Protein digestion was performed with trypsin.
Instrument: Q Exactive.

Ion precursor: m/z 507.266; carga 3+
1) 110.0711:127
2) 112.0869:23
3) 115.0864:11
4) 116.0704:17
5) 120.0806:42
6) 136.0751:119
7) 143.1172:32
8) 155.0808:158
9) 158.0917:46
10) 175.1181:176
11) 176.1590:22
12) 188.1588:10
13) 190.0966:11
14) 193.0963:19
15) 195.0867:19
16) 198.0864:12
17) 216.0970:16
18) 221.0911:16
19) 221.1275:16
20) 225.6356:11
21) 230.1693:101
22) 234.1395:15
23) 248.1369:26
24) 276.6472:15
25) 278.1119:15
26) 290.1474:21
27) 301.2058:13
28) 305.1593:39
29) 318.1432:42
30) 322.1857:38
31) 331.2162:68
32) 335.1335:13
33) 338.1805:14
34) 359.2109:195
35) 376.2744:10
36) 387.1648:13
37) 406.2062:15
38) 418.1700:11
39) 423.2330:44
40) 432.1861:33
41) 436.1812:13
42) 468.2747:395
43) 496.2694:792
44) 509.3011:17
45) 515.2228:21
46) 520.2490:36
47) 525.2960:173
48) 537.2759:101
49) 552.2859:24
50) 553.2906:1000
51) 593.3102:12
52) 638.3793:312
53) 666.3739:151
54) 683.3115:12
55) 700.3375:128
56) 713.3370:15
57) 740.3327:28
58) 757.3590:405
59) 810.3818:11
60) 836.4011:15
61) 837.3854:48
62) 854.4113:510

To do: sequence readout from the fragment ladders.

Precursor at m/z 507.266 and 3+, hence neutral mass 1518.776 Da.

y series from the C-terminal end, starting value H2O + H+ (19.018):
y1 175.1181: +156.1003 = R
y2 322.1857: +147.0676 = F
y3 423.2330: +101.0473 = T
y4 537.2759: +114.0429 = N
y5 700.3375: +163.0616 = Y
y6 757.3590: +57.0215 = G
y7 854.4113: +97.0523 = P
Subtracting the last y ion from MH+: 665.37 = a gap, left open

b series, reading in from the N-terminus, initial value a proton (1.007):
b1 359.2109: +358.2036 = E with the terminal +229.16
b2 496.2694: +137.0585 = H
b3 553.2906: +57.0212 = G
b4 666.3739: +113.0833 = L/I

The peptide (+229.16)-EHGLPGYNTFR is the match, with a theoretical mass of 1518.778 Da. The ladders do not distinguish L from I.

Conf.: confident
Annotated peaks: Imm-H = 110.07, Imm-R-NH3 = 112.09, Imm-F = 120.08, Imm-Y = 136.08, internal PG = 155.08, y1-NH3 = 158.09, y1 = 175.12, internal GY-CO = 193.10, internal HG = 195.09, internal NT-H2O = 198.09, internal NT = 216.10, internal GY = 221.09, tag ion = 230.17, internal YN = 278.11, y2-NH3 = 305.16, internal PGY = 318.14, y2 = 322.19, a1 = 331.22, internal GYN = 335.13, b1 = 359.21, y3-NH3 = 406.21, y3 = 423.23, internal PGYN = 432.19, internal GYNT = 436.18, a2 = 468.27, b2 = 496.27, y4-NH3 = 520.25, a3 = 525.30, y4 = 537.28, b3 = 553.29, a4 = 638.38, b4 = 666.37, y5-NH3 = 683.31, y5 = 700.34, y6-NH3 = 740.33, y6 = 757.36, y7-H2O = 836.40, y7-NH3 = 837.39, y7 = 854.41